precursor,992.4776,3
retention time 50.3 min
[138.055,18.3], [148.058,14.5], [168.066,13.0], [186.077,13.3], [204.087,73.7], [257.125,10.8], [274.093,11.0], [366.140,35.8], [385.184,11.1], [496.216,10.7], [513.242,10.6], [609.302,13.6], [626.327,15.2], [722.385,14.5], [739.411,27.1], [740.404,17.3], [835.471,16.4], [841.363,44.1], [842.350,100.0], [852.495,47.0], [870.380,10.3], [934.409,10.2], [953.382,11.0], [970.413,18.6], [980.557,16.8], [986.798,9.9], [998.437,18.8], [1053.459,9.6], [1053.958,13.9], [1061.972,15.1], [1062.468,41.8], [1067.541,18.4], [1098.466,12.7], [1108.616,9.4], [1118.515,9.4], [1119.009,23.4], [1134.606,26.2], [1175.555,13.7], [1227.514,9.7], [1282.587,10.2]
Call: QQQQLLIQQQQQQQQ(deam)QQPQ(deam)QNHMS - about even, 45% or QQQQLLIQQQQQQ(deam)QQQQPQQN(deam)HMS - less likely, 20% or QQQQLLIQQQQQQ(deam)QQQQPQQ(deam)NHMS - less likely, 10% or QQQQLLIQQQQQQ(deam)QQQQPQ(deam)QNHMS - less likely, 5%
Fragment ions, taking the likeliest candidate:
842.350: y7
970.413: y8
1098.466: y9
1227.514: y10
870.380: y14++
934.409: y15++
998.437: y16++
1062.468: y17++
1119.009: y18++
1175.555: y19++
257.125: b2
385.184: b3
513.242: b4
626.327: b5
739.411: b6
852.495: b7
980.557: b8
1108.616: b9
953.382: y8-NH3
1053.459: y17-H2O++
1053.958: y17-NH3++
496.216: b4-NH3
609.302: b5-NH3
722.385: b6-NH3
835.471: b7-NH3
986.798: p-NH3+++

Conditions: Sample conditions: organism: Mus musculus; material: brain; treatment: untreated; extract: MAX glycopeptide enrichment. Peptides were produced with trypsin as the protease. The spectra come from Orbitrap Fusion Lumos, and fragmentation was by HCD.